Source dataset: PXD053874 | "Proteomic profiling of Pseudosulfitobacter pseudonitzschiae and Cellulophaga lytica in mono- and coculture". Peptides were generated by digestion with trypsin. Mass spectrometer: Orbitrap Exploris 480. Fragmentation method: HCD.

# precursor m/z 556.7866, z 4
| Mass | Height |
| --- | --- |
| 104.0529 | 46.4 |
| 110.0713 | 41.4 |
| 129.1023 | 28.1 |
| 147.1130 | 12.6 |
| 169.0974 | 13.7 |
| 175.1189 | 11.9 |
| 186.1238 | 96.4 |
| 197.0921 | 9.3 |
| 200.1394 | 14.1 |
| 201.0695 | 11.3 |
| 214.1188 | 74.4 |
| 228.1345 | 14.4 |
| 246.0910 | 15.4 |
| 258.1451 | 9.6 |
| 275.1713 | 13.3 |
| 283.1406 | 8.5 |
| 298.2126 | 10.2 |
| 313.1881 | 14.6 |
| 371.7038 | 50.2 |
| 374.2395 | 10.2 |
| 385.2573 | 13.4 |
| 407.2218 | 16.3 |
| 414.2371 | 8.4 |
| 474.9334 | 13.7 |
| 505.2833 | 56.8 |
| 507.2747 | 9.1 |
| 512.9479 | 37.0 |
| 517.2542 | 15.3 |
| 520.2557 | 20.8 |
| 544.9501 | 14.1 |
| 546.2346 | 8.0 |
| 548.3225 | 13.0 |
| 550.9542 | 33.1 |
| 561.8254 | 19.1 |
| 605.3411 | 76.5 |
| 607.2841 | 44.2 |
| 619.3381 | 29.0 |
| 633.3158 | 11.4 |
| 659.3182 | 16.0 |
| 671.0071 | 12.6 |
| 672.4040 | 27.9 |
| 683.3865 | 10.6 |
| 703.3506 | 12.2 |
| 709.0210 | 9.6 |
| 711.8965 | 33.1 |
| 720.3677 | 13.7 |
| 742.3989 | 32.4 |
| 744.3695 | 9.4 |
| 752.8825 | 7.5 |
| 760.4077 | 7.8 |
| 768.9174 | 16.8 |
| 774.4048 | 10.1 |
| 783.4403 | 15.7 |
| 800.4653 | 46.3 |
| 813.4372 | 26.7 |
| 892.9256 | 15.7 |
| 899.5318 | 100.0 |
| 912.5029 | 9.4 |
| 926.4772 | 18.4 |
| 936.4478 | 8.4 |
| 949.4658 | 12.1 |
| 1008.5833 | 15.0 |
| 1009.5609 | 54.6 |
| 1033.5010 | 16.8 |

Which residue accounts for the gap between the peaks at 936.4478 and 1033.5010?
Observed difference: 97.0532. Matching residue: proline (P). Residue mass: 97.0528.

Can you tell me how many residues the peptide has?
Length: 20 residues.

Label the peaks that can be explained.
104.0529,M immonium
110.0713,H immonium
129.1023,y1-H2O
147.1130,y1
186.1238,a2
197.0921,b2-NH3
214.1188,b2
246.0910,int. GGM
258.1451,y2-NH3
275.1713,y2
517.2542,y10(2+)
520.2557,y5
607.2841,y6
633.3158,y17(3+)
671.0071,y18(3+)
703.3506,y7-NH3
709.0210,y19(3+)
720.3677,y7
744.3695,b13-NH3(2+)
752.8825,b13(2+)
892.9256,y16(2+)
936.4478,y9
949.4658,y17(2+)
1033.5010,y10

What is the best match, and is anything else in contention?
VNLIDAHHKYPSEISGGMQK [99%]
Likely interfering peptide: NVVQNALVQK [z=2] - b3 313.1881, y3 374.2395, y6 672.4040, y7 800.4653, y8 899.5318